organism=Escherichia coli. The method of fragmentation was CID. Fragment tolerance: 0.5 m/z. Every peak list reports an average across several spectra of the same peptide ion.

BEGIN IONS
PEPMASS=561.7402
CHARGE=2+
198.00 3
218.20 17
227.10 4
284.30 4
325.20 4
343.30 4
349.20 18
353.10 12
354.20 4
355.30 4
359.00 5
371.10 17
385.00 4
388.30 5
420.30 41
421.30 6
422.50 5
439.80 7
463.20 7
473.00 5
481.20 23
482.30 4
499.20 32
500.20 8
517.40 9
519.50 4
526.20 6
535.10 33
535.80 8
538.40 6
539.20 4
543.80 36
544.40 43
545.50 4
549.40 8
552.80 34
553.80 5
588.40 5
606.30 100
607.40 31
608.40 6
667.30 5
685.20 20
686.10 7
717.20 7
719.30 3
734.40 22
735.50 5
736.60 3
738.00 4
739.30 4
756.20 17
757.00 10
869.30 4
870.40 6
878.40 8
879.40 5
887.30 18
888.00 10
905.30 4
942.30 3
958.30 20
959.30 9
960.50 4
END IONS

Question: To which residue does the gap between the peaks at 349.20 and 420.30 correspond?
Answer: Subtraction gives 71.10, which matches the residue mass of alanine (A) (71.04).

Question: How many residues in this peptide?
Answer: Number of residues: 11.

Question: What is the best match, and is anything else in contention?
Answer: EDGSQGEAMAK
Estimated probability: 0.99

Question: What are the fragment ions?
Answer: 606.30 y6 | 420.30 y4 | 552.80 precursor-18^2 | 499.20 b5-18 | 607.40 y6 iso1 | 734.40 y7 | 685.20 b7-18 | 349.20 y3 | 887.30 b9-18 | 371.10 b4-18 | 218.20 y2 | 549.40 y5 | 878.40 y9 | 439.80 y9^2 | 686.10 b7-18 iso1 | 421.30 y4 iso1 | 879.40 y9 iso1 | 735.50 y7 iso1 | 588.40 y6-18 | 905.30 b9 | 227.10 b2-18

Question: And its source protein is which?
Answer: Uncharacterized lipoprotein YceB (yceB, P0AB26), residues 157 to 167.

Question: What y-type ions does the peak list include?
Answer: y2, y3, y4, y5, y6, y7 and y9.

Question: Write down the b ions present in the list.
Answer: b9.

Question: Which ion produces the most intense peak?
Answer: Identity of m/z 606.30: y6 - the last 6 residues (GEAMAK), charge 1+.